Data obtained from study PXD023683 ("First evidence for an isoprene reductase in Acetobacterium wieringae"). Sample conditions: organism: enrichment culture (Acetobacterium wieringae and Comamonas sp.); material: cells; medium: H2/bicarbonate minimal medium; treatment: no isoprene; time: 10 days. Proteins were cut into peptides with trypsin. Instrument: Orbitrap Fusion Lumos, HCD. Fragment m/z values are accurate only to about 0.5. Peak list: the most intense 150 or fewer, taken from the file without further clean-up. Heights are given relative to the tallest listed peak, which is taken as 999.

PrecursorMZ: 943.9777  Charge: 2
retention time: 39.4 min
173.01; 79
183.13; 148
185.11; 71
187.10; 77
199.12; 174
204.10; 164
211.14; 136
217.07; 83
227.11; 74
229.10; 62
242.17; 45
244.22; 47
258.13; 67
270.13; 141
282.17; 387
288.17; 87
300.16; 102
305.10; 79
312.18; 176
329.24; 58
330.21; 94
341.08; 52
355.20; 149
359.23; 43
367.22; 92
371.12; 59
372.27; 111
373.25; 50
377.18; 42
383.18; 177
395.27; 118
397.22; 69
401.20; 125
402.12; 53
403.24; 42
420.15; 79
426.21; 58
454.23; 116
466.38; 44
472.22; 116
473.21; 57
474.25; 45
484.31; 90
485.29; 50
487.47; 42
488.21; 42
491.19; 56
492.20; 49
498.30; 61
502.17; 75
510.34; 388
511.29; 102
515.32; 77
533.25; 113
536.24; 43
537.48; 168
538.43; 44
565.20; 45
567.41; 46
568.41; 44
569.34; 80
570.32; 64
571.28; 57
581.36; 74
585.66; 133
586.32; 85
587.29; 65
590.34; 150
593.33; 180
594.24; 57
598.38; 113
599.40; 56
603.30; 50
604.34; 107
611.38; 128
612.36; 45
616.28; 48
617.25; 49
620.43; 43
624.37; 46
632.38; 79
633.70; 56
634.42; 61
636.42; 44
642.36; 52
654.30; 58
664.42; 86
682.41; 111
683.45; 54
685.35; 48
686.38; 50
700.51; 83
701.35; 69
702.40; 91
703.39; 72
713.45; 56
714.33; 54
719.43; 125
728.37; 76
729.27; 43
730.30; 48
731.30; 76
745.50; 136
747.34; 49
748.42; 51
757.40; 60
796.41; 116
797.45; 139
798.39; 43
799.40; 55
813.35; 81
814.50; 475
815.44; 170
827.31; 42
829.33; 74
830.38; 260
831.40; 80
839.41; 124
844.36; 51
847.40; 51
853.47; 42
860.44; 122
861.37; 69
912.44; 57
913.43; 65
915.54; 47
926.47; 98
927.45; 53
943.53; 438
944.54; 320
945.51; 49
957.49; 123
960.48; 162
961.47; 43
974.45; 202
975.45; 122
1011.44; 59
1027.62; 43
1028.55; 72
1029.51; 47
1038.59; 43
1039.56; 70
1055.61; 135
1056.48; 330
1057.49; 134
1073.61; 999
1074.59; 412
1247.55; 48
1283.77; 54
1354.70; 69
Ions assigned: 204.10: y2 +AN; 305.10: y3 +T; 420.15: y4 +D; 533.25: y5 +L; 604.34: y6 +A; 814.50: y8 +PI; 1027.62: y10 +NV; 227.11: b2 +IL; 355.20: b3 +Q; 484.31: b4 +E; 598.38: b5 +N; 745.50: b6 +F; 860.44: b7 +D; 974.45: b8 +N; 1073.61: b9 +V; 1283.77: b11 +PI; 1354.70: b12 +A; 187.10: y2-NH3; 288.17: y3-NH3; 515.32: y5-H2O; 586.32: y6-H2O; 796.41: y8-H2O; 797.45: y8-NH3; 466.38: b4-H2O; 581.36: b5-NH3; 728.37: b6-NH3; 957.49: b8-NH3; 1055.61: b9-H2O; 1056.48: b9-NH3; 199.12: a2; 599.40: b5 13C; 729.27: b6-NH3 13C; 798.39: y8-NH3 13C; 815.44: y8 13C; 861.37: b7 13C; 975.45: b8 13C; 1057.49: b9-NH3 13C; 1074.59: b9 13C
Potential peptides:
#1 ILQENFDNVPIALDTAN: low
#2 LLQENFDNVPIALDTAN: low
Measured neutral mass: 1885.941 Da